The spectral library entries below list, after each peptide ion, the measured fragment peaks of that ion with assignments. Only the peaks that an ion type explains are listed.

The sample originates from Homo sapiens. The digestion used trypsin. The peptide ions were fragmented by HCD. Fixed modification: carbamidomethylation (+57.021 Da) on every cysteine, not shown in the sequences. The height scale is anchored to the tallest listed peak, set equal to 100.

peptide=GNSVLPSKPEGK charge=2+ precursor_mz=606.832
129.10 19 y1-H2O
130.09 8 y1-NH3
147.11 11 y1
172.07 20 b2
187.11 9 y2-NH3
204.13 19 y2
216.13 8 internal SK
241.09 51 b3-H2O
259.10 35 b3
313.19 27 internal PSK
330.18 7 a4
340.16 32 b4-H2O
341.14 8 b4-NH3
358.17 12 b4
371.71 10 y7 2+
412.22 9 y4-H2O
426.27 7 internal LPSK
430.23 93 y4
539.28 7 internal PSKPE
558.32 12 y5
645.35 11 y6
724.40 10 y7-H2O
742.41 100 y7
855.49 33 y8
Match probability: 99%

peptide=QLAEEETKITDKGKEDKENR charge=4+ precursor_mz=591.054
173.09 20 internal AE-CO
201.09 40 internal AE
214.16 11 a2
224.14 29 b2-H2O
230.15 11 internal TK
289.16 55 y2
331.17 13 y5 2+
418.21 29 y3
488.25 20 y8 2+
546.30 65 y4
552.30 100 y9 2+
553.27 23 b5-H2O
554.63 12 y14 3+
586.55 63 precursor-H2O 4+
586.80 50 precursor-NH3 4+
640.66 10 y16 3+
660.33 50 y11 2+
661.33 52 y5
682.31 24 b6-H2O
708.36 22 y12-NH3 2+
716.88 49 y12 2+
717.37 60 y12 2+ M+1
790.37 42 y6
831.44 29 y14 2+
975.49 35 y8
Match probability: 99%

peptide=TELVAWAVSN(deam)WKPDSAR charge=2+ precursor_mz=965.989
159.09 7 immonium W
175.12 5 y1
203.10 8 a2
213.09 3 b2-H2O
231.10 42 b2
326.17 3 b3-H2O
329.16 3 internal AWA
333.19 25 y3
344.18 44 b3
428.23 4 internal VAWA
443.25 14 b4
496.28 9 b5-H2O
514.29 9 b5
545.27 40 y5
673.37 14 y6
682.35 4 b6-H2O
700.37 11 b6
709.35 12 y12 2+
744.86 10 y13 2+
771.40 17 b7
794.40 4 y14 2+
794.90 4 y14 2+ M+1
859.44 100 y7
870.47 9 b8
974.46 26 y8
1061.50 45 y9
1160.57 31 y10
1231.61 40 y11
1417.68 25 y12
1488.73 19 y13
Match probability: 99%

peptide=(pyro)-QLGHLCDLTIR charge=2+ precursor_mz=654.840
101.07 10 immonium Q
110.07 100 immonium H
158.09 10 y1-NH3
167.09 31 internal GH-CO
175.12 56 y1
187.14 8 internal LT-CO
195.09 15 internal GH
197.13 11 a2
215.14 8 internal LT
223.16 8 internal HL-CO
251.15 8 internal HL
271.18 7 y2-NH3
288.20 8 y2
389.15 8 internal LCD
389.25 9 y3
391.21 83 a4
419.20 66 b4
502.33 44 y4
504.29 15 a5
514.27 10 y8 2+
532.29 12 b5
617.36 14 y5
777.39 66 y6
807.34 14 b7
890.48 54 y7
1003.47 7 b9-H2O
Match probability: 99%

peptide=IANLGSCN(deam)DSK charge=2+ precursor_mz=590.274
129.10 52 y1-H2O
130.09 19 y1-NH3
147.11 17 y1
157.14 58 a2
185.13 67 b2
186.09 15 internal AN
200.14 49 internal NL-CO
216.14 11 y2-H2O
228.14 14 internal NL
234.15 50 y2
299.17 64 b3
349.17 39 y3
391.09 12 internal CN(deam)D
464.20 26 y4
624.23 15 y5
711.26 21 y6
750.28 14 y7-H2O
768.29 100 y7
881.37 21 y8
978.40 6 y9-NH3
995.42 19 y9
1049.43 5 y10-NH3
1066.45 13 y10
Match probability: 99%